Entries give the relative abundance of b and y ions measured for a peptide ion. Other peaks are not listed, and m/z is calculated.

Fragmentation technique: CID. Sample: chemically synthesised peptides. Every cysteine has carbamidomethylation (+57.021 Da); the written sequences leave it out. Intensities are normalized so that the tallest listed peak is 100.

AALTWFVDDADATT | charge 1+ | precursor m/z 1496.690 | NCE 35
478.2144 (1) "y5"
543.2925 (3) "b5"
593.2413 (1) "y6"
690.3610 (10) "b6"
708.2682 (1) "y7"
789.4294 (22) "b7"
807.3367 (6) "y8"
904.4564 (15) "b8"
954.4051 (12) "y9"
1019.4833 (26) "b9"
1090.5204 (40) "b10"
1140.4844 (11) "y10"
1205.5474 (71) "b11"
1241.5321 (6) "y11"
1276.5845 (79) "b12"
1354.6161 (3) "y12"
1377.6321 (100) "b13"
1425.6532 (1) "y13"

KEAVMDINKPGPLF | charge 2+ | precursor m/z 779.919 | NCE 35
258.1448 (10) "b2"
279.1703 (1) "y2"
329.1819 (5) "b3"
376.2231 (9) "y3"
394.2046 (1) "b7^2"
428.2504 (16) "b4"
433.2445 (4) "y4"
443.2633 (2) "y8^2"
451.2260 (1) "b8^2"
515.2735 (1) "b9^2"
530.2973 (100) "y5"
559.2908 (24) "b5"
566.2970 (2) "y10^2"
592.3106 (1) "b11^2"
651.3497 (2) "y12^2"
658.3923 (29) "y6"
674.3178 (54) "b6"
697.3790 (41) "b13^2"
715.8710 (7) "y13^2"
772.4352 (31) "y7"
787.4019 (18) "b7"

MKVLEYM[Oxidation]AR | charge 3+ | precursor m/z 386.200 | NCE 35
130.5750 (4) "b2^2"
175.1190 (11) "y1"
180.1092 (1) "b3^2"
197.0994 (2) "y3^2"
236.6512 (2) "b4^2"
246.1561 (31) "y2"
260.1427 (9) "b2"
278.6310 (29) "y4^2"
301.1725 (15) "b5^2"
343.1523 (9) "y5^2"
359.2112 (7) "b3"
393.1915 (23) "y3"
449.2286 (21) "y7^2"
456.2219 (18) "b7^2"
472.2952 (15) "b4"
491.7404 (2) "b8^2"
513.2761 (100) "y8^2"
556.2548 (33) "y4"
601.3378 (15) "b5"
685.2974 (8) "y5"
764.4011 (1) "b6"
798.3815 (2) "y6"
897.4499 (1) "y7"
911.4365 (1) "b7"

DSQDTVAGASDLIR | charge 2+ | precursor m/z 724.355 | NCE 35
288.2030 (4) "y2"
331.1248 (2) "b3"
366.2060 (1) "y7^2"
401.2871 (5) "y3"
446.1518 (5) "b4"
516.3140 (16) "y4"
547.1995 (11) "b5"
559.2960 (1) "y11^2"
603.3461 (37) "y5"
623.3253 (8) "y12^2"
646.2679 (35) "b6"
666.8413 (2) "y13^2"
674.3832 (13) "y6"
717.3050 (14) "b7"
731.4046 (75) "y7"
774.3264 (8) "b8"
802.4418 (100) "y8"
845.3635 (23) "b9"
901.5101 (21) "y9"
932.3956 (11) "b10"
1002.5579 (7) "y10"
1047.4225 (19) "b11"
1117.5848 (7) "y11"
1160.5066 (6) "b12"
1245.6433 (1) "y12"
1273.5907 (13) "b13"

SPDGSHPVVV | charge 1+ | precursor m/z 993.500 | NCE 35
316.2231 (2) "y3"
357.1405 (1) "b4"
413.2758 (7) "y4"
550.3348 (4) "y5"
581.2314 (27) "b6"
637.3668 (1) "y6"
678.2842 (3) "b7"
694.3882 (54) "y7"
777.3526 (32) "b8"
809.4152 (20) "y8"
876.4210 (100) "b9"
906.4680 (4) "y9"

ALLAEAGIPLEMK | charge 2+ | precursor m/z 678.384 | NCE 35
278.1533 (5) "y2"
298.2125 (4) "b3"
369.2496 (6) "b4"
394.2227 (1) "y7^2"
407.1959 (5) "y3"
494.2626 (3) "y9^2"
498.2922 (12) "b5"
520.2800 (2) "y4"
569.3293 (30) "b6"
586.3232 (15) "y11^2"
617.3327 (100) "y5"
626.3508 (18) "b7"
642.8652 (7) "y12^2"
730.4167 (13) "y6"
739.4349 (63) "b8"
787.4382 (48) "y7"
836.4876 (2) "b9"
858.4753 (18) "y8"
949.5717 (6) "b10"
987.5179 (16) "y9"
1058.5551 (13) "y10"
1078.6143 (8) "b11"
1171.6392 (2) "y11"
1209.6548 (5) "b12"

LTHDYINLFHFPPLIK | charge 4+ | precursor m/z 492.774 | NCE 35
147.1128 (1) "y1"
187.1441 (1) "y3^2"
215.1390 (1) "b2"
234.1161 (2) "b4^2"
235.6705 (1) "y4^2"
260.1969 (1) "y2"
284.1969 (2) "y5^2"
284.5095 (2) "y7^3"
315.6477 (2) "b5^2"
352.1979 (1) "b3"
357.7311 (2) "y6^2"
371.2269 (2) "y9^3"
372.1898 (5) "b6^2"
373.2809 (1) "y3"
409.2412 (8) "y10^3"
418.8804 (2) "b10^3"
426.2605 (5) "y7^2"
429.2112 (4) "b7^2"
446.9359 (3) "y11^3"
467.2249 (4) "b4"
470.3337 (5) "y4"
499.7947 (8) "y8^2"
500.2541 (8) "b12^3"
532.6050 (1) "b13^3"
539.6327 (1) "y13^3"
556.3368 (19) "y9^2"
559.2875 (1) "b9^2"
567.3865 (10) "y5"
570.2997 (1) "b14^3"
585.3190 (3) "y14^3"
607.9944 (3) "b15^3"
613.3582 (100) "y10^2"
619.0016 (35) "y15^3"
627.8170 (7) "b10^2"
630.2882 (14) "b5"
669.9003 (8) "y11^2"
701.3511 (4) "b11^2"
714.4549 (5) "y6"
743.3723 (5) "b6"
749.8775 (2) "b12^2"
751.4319 (3) "y12^2"
798.4039 (1) "b13^2"
808.9454 (1) "y13^2"
851.5138 (1) "y7"
854.9459 (2) "b14^2"
857.4152 (2) "b7"
911.4880 (1) "b15^2"
970.4993 (1) "b8"
998.5822 (1) "y8"
1117.5676 (1) "b9"

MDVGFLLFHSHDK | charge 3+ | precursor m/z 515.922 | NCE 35
147.1128 (1) "y1"
200.1030 (1) "y3^2"
243.6190 (1) "y4^2"
247.0747 (14) "b2"
262.1397 (1) "y2"
312.1484 (1) "y5^2"
346.1431 (4) "b3"
385.6826 (2) "y6^2"
399.1987 (1) "y3"
403.1646 (1) "b4"
442.2247 (2) "y7^2"
486.2307 (1) "y4"
498.7667 (5) "y8^2"
530.7679 (1) "b9^2"
550.2330 (1) "b5"
572.3009 (8) "y9^2"
574.2839 (1) "b10^2"
623.2896 (1) "y5"
642.8134 (1) "b11^2"
663.3171 (1) "b6"
700.3268 (2) "b12^2"
707.8593 (100) "y12^2"
770.3580 (2) "y6"
776.4011 (1) "b7"
883.4421 (1) "y7"
923.4695 (1) "b8"
996.5261 (1) "y8"
1060.5284 (1) "b9"
1200.6160 (1) "y10"

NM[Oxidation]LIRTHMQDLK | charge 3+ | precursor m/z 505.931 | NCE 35
147.1128 (1) "y1"
188.1155 (1) "y3^2"
252.1448 (1) "y4^2"
260.1969 (25) "y2"
262.0856 (3) "b2"
317.6651 (1) "y5^2"
322.6811 (1) "b5^2"
373.2049 (1) "b6^2"
375.1697 (2) "b3"
375.2238 (2) "y3"
386.1945 (1) "y6^2"
441.7343 (2) "b7^2"
488.2537 (8) "b4"
514.7689 (1) "y8^2"
571.2839 (6) "b9^2"
571.3110 (6) "y9^2"
627.8530 (17) "y10^2"
628.7974 (100) "b10^2"
634.3229 (2) "y5"
644.3549 (2) "b5"
685.3394 (4) "b11^2"
701.3707 (2) "y11^2"
745.4025 (1) "b6"
771.3818 (1) "y6"
872.4294 (1) "y7"
882.4614 (2) "b7"
1013.5019 (1) "b8"

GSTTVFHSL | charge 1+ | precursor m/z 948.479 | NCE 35
347.1561 (1) "b4"
356.1928 (16) "y3"
446.2245 (2) "b5"
503.2613 (37) "y4"
593.2930 (3) "b6"
602.3297 (3) "y5"
703.3774 (8) "y6"
730.3519 (100) "b7"
804.4250 (3) "y7"
817.3839 (81) "b8"
891.4570 (1) "y8"

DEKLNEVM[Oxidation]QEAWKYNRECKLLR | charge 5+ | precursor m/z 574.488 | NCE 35
175.1190 (4) "y1"
187.0895 (2) "b3^2"
201.1472 (6) "y3^2"
245.0768 (12) "b2"
265.1947 (1) "y4^2"
288.2030 (3) "y2"
300.6530 (2) "b5^2"
325.5237 (2) "y7^3"
345.2100 (8) "y5^2"
363.5380 (1) "y8^3"
365.1743 (20) "b6^2"
373.1718 (4) "b3"
401.2871 (13) "y3"
414.7085 (19) "b7^2"
460.5907 (5) "y10^3"
486.2558 (8) "b4"
488.2262 (10) "b8^2"
529.3820 (7) "y4"
539.9241 (12) "b13^3"
544.8033 (20) "y8^2"
546.2962 (36) "y12^3"
589.3104 (15) "y13^3"
600.2988 (12) "b5"
626.3350 (46) "y9^2"
632.2928 (100) "b15^3"
684.3265 (10) "b16^3"
689.4127 (19) "y5"
690.3824 (28) "y10^2"
714.0312 (30) "y16^3"
727.3408 (12) "b17^3"
729.3414 (91) "b6"
745.3350 (5) "b12^2"
757.0454 (21) "y17^3"
780.6843 (2) "b18^3"
783.4221 (10) "y11^2"
809.3825 (3) "b13^2"
818.4553 (3) "y6"
818.9407 (3) "y12^2"
823.3826 (1) "b19^3"
828.4098 (5) "b7"
832.7544 (3) "y19^3"
875.4527 (1) "y20^3"
883.4620 (4) "y13^2"
898.7720 (1) "b21^3"
918.4669 (1) "y21^3"
947.4913 (2) "y14^2"
974.5564 (1) "y7"
975.4452 (2) "b8"
1025.9862 (1) "b16^2"
1070.5431 (1) "y16^2"
1088.5994 (1) "y8"
1103.5038 (1) "b9"
1135.0645 (1) "y17^2"
1170.5228 (1) "b18^2"
1303.5835 (1) "b11"
1312.6754 (1) "y20^2"
1377.1968 (1) "y21^2"

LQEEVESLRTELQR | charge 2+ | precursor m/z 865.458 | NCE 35
242.1499 (2) "b2"
303.1775 (6) "y2"
371.1925 (10) "b3"
416.2616 (81) "y3"
458.2722 (6) "y7^2"
500.2351 (14) "b4"
501.7882 (88) "y8^2"
545.3042 (19) "y4"
566.3094 (11) "y9^2"
593.3091 (4) "b10^2"
599.3035 (9) "b5"
646.3519 (62) "y5"
680.3650 (77) "y11^2"
714.3724 (10) "b12^2"
728.3461 (10) "b6"
744.8863 (35) "y12^2"
778.4017 (5) "b13^2"
802.4530 (12) "y6"
808.9156 (16) "y13^2"
815.3781 (13) "b7"
915.5370 (6) "y7"
928.4622 (7) "b8"
1002.5691 (33) "y8"
1084.5634 (37) "b9"
1131.6117 (3) "y9"
1185.6110 (14) "b10"
1230.6801 (3) "y10"
1314.6536 (100) "b11"
1359.7227 (2) "y11"
1427.7377 (26) "b12"
1488.7653 (4) "y12"
1555.7963 (70) "b13"